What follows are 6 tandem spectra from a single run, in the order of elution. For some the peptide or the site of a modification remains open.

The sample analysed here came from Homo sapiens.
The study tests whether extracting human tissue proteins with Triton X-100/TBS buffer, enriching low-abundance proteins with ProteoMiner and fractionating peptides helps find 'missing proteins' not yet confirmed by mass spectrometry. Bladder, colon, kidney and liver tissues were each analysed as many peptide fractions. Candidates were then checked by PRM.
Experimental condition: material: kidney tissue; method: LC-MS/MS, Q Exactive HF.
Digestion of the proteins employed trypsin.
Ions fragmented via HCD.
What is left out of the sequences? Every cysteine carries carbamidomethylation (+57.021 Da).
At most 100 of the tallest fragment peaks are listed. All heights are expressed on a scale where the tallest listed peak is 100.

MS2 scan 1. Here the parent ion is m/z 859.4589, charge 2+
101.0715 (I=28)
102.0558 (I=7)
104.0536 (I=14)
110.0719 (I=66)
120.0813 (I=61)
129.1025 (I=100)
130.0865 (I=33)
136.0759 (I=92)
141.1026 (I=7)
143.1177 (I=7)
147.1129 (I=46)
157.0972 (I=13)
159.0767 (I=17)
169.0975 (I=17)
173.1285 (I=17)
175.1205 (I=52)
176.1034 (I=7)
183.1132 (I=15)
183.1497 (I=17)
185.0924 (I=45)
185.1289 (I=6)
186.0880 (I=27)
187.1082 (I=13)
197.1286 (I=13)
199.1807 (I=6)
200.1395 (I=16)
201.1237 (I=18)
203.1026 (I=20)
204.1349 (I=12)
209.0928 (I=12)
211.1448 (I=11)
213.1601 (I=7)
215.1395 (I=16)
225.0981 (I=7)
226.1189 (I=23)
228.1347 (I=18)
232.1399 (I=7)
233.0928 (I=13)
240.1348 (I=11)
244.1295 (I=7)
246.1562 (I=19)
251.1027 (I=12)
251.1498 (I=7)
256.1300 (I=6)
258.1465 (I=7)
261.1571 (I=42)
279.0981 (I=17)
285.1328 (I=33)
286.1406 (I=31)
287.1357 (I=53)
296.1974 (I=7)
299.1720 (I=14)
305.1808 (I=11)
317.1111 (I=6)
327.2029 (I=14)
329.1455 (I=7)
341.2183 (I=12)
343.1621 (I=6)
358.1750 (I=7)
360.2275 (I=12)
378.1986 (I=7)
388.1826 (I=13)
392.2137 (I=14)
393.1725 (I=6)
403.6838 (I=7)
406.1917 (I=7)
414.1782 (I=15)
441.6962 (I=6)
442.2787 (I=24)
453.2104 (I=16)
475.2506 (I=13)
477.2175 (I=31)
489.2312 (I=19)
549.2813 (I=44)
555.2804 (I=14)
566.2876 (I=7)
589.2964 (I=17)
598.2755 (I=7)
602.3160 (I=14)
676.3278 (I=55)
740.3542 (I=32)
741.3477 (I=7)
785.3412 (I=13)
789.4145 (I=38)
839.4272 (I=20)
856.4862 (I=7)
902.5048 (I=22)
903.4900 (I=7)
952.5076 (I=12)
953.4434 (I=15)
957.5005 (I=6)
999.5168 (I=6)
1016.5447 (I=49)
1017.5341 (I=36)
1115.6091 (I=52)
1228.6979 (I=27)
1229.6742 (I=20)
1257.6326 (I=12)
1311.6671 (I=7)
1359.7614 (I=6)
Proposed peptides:
1) TTTGQIVNLLSNDVNK selected as M+1 | high, 90%
Fragment assignments:
imm(Q)	101.0715
y1-18	129.1025
y1-17	130.0865
y1	147.1129
b2-18	185.0924
b2	203.1026
y2-17	244.1295
y2	261.1571
b3-18	286.1406
internal-TGQ	287.1357
internal-GQI	299.1720
internal-SND	317.1111
internal-IVN	327.2029
internal-NDV	329.1455
internal-QIV	341.2183
b4-18	343.1621
y3	360.2275
internal-TTGQ	388.1826
y4	475.2506
b5	489.2312
y5	589.2964
b6	602.3160
y6	676.3278
y7	789.4145
y8	902.5048
y9-17	999.5168
y9	1016.5447
y10	1115.6091
y11	1228.6979

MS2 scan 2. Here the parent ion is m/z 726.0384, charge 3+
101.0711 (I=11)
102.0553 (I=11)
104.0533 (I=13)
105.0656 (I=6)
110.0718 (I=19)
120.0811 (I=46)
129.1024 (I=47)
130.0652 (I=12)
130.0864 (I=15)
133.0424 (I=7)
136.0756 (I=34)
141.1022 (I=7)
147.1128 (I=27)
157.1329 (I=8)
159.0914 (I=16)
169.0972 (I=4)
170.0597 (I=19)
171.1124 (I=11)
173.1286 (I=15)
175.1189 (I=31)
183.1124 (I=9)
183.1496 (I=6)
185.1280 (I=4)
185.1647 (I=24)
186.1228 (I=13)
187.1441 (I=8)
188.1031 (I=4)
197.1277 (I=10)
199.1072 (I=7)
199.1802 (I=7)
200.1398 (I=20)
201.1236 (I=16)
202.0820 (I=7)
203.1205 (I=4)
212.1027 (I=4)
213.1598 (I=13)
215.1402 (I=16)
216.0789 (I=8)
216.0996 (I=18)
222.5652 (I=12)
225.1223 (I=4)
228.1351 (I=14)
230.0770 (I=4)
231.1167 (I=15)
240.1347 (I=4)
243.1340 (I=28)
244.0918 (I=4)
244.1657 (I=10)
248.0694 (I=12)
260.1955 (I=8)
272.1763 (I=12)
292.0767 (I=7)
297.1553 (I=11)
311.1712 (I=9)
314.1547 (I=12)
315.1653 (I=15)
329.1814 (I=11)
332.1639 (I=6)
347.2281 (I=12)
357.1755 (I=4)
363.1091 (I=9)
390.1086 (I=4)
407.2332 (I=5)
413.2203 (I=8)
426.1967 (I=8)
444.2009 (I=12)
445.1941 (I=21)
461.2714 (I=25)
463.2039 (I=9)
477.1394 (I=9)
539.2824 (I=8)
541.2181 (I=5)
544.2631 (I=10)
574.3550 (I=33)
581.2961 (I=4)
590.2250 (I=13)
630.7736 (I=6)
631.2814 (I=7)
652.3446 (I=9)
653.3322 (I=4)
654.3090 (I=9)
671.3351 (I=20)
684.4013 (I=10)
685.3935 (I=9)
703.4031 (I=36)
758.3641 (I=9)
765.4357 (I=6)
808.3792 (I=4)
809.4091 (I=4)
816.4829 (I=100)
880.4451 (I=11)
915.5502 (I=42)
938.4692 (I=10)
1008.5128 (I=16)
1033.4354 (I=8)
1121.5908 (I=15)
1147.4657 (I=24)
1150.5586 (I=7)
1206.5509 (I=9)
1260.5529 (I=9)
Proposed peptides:
1) GKEENISCDNLVLEINSLK selected as M+1 | high, 90%
Fragment assignments:
imm(E)	102.0553
y1-18	129.1024
y1-17	130.0864
imm(C(cam))	133.0424
y1	147.1128
b2-17	169.0972
b2	186.1228
y2	260.1955
b3-18	297.1553
b3	315.1653
y3	347.2281
internal-ENI	357.1755
internal-CDN	390.1086
b4-18	426.1967
y4	461.2714
internal-SCDN	477.1394
b5-17	541.2181
y5	574.3550
b11(2+)	630.7736
b6-18	653.3322
b6-17	654.3090
b6	671.3351
y6-18	685.3935
y6	703.4031
b7	758.3641
y7	816.4829
y8	915.5502
b9	1033.4354
b10	1147.4657
b11	1260.5529

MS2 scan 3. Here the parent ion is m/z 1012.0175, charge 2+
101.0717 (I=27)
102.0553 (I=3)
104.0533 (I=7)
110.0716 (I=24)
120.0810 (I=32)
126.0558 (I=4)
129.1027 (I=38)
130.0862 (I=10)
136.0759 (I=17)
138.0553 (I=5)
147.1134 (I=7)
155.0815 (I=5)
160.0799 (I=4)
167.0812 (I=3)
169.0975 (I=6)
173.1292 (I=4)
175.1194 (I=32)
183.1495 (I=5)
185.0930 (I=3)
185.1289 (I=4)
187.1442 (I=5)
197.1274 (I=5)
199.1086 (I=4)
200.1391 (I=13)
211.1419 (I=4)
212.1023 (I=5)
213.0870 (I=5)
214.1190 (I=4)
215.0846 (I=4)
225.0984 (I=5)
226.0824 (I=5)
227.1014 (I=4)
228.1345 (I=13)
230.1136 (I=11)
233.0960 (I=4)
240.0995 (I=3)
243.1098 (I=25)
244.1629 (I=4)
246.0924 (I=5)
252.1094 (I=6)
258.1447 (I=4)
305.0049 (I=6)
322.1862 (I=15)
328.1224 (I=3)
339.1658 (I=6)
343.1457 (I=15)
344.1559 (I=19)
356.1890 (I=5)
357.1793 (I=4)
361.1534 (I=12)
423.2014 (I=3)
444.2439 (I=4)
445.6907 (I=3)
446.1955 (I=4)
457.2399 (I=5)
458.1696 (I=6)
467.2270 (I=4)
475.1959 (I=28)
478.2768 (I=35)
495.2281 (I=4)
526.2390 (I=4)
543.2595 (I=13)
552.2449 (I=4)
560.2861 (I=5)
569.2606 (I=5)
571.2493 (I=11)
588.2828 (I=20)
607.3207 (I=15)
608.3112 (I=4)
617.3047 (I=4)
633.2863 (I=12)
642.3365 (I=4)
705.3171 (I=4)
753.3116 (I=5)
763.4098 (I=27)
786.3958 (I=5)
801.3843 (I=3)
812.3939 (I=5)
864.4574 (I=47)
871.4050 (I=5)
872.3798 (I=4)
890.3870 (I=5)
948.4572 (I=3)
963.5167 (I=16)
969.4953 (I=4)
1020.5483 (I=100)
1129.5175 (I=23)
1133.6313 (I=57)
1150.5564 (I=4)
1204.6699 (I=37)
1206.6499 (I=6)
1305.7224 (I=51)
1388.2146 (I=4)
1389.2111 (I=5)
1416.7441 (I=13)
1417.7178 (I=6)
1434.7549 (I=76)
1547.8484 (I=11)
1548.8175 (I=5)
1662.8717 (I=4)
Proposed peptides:
1) MTQNIETALGVTGVEGVFR selected as M+1 | high, 90%
Fragment assignments:
imm(Q)	101.0717
imm(E)	102.0553
imm(M)	104.0533
imm(F)	120.0810
y1	175.1194
internal-AL	185.1289
internal-NI-28	200.1391
internal-TQ-18	212.1023
b2-18	215.0846
internal-NI	228.1345
internal-TQ	230.1136
b2	233.0960
internal-QN	243.1098
internal-GVT	258.1447
y2	322.1862
internal-NIE-18	339.1658
b3-18	343.1457
internal-TQN	344.1559
internal-NIE	357.1793
b3	361.1534
internal-TQNI	457.2399
b4-17	458.1696
b4	475.1959
y4	478.2768
a5	560.2861
b5-17	571.2493
b5	588.2828
y5	607.3207
y7	763.4098
y8	864.4574
b8-18	871.4050
b8-17	872.3798
y9	963.5167
y10	1020.5483
y11	1133.6313
y12	1204.6699
y13	1305.7224
y14-18	1416.7441
y14-17	1417.7178
y14	1434.7549
y15	1547.8484

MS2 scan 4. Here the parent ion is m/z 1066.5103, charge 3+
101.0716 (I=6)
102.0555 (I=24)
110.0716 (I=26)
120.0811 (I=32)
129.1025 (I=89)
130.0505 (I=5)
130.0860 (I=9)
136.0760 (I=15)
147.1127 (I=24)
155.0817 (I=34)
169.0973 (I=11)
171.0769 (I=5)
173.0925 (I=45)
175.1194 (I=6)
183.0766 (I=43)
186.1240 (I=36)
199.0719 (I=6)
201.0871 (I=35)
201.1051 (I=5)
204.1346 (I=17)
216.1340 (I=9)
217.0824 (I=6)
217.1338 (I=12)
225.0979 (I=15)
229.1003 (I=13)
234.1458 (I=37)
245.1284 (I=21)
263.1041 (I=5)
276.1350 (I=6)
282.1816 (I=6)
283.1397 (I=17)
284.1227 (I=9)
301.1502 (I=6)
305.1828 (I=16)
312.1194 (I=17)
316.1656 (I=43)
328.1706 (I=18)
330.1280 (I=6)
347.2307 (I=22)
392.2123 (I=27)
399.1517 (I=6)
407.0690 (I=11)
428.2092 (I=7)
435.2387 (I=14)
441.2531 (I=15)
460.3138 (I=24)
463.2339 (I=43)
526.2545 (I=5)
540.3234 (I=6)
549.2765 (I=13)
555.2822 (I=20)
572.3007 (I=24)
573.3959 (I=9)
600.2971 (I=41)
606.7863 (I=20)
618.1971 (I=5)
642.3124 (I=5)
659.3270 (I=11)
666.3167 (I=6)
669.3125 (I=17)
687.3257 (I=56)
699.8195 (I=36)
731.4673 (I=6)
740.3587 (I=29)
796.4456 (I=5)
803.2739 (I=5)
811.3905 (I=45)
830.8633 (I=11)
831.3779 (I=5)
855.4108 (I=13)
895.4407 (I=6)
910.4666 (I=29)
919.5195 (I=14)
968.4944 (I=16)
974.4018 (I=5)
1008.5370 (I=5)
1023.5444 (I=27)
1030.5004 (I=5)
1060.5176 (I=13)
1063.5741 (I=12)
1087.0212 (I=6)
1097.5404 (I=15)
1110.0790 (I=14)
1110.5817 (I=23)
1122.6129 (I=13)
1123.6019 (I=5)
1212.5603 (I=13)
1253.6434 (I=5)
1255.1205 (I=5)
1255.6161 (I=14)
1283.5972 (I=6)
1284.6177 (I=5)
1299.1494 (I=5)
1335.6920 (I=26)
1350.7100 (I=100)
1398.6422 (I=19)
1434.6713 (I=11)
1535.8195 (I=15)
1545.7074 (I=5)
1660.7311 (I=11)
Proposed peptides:
1) [Acetyl]-FGAFHSPALEDADFDGKPMVLVAGQYSTGK | high, 90%
Fragment assignments:
imm(Q)	101.0716
imm(E)	102.0555
imm(H)	110.0716
imm(F)	120.0811
y1-18	129.1025
y1-17	130.0860
imm(Y)	136.0760
y1	147.1127
y2-18	186.1240
y2	204.1346
b2-18	229.1003
internal-GAF	276.1350
internal-PAL	282.1816
internal-DGK	301.1502
y3	305.1828
internal-PMV	328.1706
y4	392.2123
internal-PMVL	441.2531
internal-PALED	526.2545
internal-PMVLV	540.3234
y5	555.2822
y6-17	666.3167
y7	740.3587
y8	811.3905
y9	910.4666
y10	1023.5444
precursor-18(3+)	1060.5176
y11	1122.6129
y12	1253.6434
y24(2+)	1255.1205
y24(2+)+i	1255.6161
y13	1350.7100
y15	1535.8195

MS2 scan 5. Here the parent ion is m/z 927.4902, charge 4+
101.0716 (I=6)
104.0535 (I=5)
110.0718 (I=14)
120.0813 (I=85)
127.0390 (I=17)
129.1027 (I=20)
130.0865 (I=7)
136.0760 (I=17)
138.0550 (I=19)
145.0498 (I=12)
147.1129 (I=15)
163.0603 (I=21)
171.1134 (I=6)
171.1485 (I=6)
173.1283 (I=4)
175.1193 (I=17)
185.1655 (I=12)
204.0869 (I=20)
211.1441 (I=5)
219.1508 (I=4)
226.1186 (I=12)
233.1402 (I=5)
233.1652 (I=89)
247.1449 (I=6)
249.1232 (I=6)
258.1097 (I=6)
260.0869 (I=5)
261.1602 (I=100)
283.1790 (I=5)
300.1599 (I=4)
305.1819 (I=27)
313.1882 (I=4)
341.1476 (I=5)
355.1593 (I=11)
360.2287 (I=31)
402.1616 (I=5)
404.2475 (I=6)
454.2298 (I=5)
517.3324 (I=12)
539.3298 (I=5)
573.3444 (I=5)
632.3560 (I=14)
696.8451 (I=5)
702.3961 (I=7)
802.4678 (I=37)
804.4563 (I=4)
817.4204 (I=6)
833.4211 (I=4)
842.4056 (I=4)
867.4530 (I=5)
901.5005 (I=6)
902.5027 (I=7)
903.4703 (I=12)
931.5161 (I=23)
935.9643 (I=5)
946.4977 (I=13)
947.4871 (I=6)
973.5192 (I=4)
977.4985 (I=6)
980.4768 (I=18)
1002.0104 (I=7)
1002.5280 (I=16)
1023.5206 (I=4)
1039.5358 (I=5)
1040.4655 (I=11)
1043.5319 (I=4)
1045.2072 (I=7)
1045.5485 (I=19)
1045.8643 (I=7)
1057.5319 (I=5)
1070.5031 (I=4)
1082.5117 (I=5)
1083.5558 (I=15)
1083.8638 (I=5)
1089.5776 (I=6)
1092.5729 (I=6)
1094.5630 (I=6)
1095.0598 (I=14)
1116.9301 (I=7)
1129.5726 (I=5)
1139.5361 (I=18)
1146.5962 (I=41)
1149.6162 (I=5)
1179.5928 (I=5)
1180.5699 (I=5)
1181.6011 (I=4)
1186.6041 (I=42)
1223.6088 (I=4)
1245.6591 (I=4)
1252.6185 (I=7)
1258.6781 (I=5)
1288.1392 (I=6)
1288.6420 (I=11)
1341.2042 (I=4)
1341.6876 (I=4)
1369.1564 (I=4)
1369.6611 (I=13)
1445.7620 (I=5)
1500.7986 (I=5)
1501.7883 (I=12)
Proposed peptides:
1) LFVVNPQEVHELIPHPDQ[Deamidated]LGPTVGSAEGLDLVSAK | very low, 35%
2) LFVVNPQ[Deamidated]EVHELIPHPDQLGPTVGSAEGLDLVSAK | very low, 30%
3) LFVVNPQEVHELIPHPDQLGPTVGSAEGLDLVSAK selected as M+1 | very low, 15%
4) LFVVN[Deamidated]PQEVHELIPHPDQLGPTVGSAEGLDLVSAK | very low, 15%
Fragment assignments (best match):
imm(Q)	101.0716
imm(H)	110.0718
imm(F)	120.0813
y1-18	129.1027
y1-17	130.0865
y1	147.1129
internal-LG	171.1134
internal-IP	211.1441
internal-FV-28	219.1508
internal-PQ	226.1186
a2	233.1652
internal-FV	247.1449
internal-QE	258.1097
b2	261.1602
y3	305.1819
internal-VVN	313.1882
internal-PQE	355.1593
b3	360.2287
y4	404.2475
internal-PQEV	454.2298
y5	517.3324
b5	573.3444
y6	632.3560
y8	802.4678
y9	931.5161
y10	1002.5280
y30(3+)	1045.5485
y31(3+)	1083.5558
y11	1089.5776
y22(2+)	1095.0598
y12-17	1129.5726
y12	1146.5962
y33(3+)	1149.6162
y13	1245.6591
y26(2+)	1341.2042
y16	1500.7986
b13-17	1501.7883

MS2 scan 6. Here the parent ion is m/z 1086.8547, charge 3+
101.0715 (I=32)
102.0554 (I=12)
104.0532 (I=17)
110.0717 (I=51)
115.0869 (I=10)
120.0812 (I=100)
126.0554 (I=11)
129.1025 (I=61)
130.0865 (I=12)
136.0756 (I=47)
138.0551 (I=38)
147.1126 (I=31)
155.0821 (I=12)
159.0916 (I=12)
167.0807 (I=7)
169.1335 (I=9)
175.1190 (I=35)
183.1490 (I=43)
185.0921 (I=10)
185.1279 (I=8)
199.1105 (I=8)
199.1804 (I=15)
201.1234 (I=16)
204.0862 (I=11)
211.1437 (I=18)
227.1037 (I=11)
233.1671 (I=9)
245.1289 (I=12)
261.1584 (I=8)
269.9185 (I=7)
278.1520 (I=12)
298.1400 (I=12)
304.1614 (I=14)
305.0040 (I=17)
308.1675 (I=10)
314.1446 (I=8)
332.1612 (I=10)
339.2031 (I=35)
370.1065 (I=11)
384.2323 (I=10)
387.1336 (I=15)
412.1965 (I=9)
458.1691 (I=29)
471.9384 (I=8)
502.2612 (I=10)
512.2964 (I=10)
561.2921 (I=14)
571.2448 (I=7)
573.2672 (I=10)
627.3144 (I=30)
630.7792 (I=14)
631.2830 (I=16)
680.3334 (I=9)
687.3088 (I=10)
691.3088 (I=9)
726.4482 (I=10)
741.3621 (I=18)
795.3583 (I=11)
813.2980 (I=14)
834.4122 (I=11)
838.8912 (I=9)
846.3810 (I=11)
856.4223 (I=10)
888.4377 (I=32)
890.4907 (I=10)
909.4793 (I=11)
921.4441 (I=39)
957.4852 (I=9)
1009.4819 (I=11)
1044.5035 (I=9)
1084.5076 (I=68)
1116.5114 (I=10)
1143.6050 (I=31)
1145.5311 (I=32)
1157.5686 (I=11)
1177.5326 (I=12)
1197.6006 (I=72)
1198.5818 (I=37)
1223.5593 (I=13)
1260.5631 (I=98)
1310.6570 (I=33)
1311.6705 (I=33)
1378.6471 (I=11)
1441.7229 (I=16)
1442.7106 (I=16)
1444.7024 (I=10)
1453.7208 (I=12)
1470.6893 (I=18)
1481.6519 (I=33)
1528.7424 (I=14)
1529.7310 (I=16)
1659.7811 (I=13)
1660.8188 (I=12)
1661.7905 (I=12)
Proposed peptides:
1) RNLQDNFQEDPIQMSMIIYSCLKEER selected as M+1 | high, 90%
Fragment assignments:
imm(Q)	101.0715
imm(E)	102.0554
imm(M)	104.0532
imm(F)	120.0812
imm(Y)	136.0756
y1	175.1190
internal-PI-28	183.1490
internal-PI	211.1437
internal-MI	245.1289
y2	304.1614
internal-SMI	332.1612
internal-PIQ	339.2031
b3	384.2323
b4	512.2964
y4	561.2921
b9(2+)	573.2672
b5	627.3144
b10(2+)	630.7792
b10(2+)+i	631.2830
b6	741.3621
y6	834.4122
b7	888.4377
y7	921.4441
y8	1084.5076
b9	1145.5311
y9	1197.6006
b10	1260.5631
y10	1310.6570
y10+i	1311.6705
y11	1441.7229
b12	1470.6893
y12	1528.7424
y13	1659.7811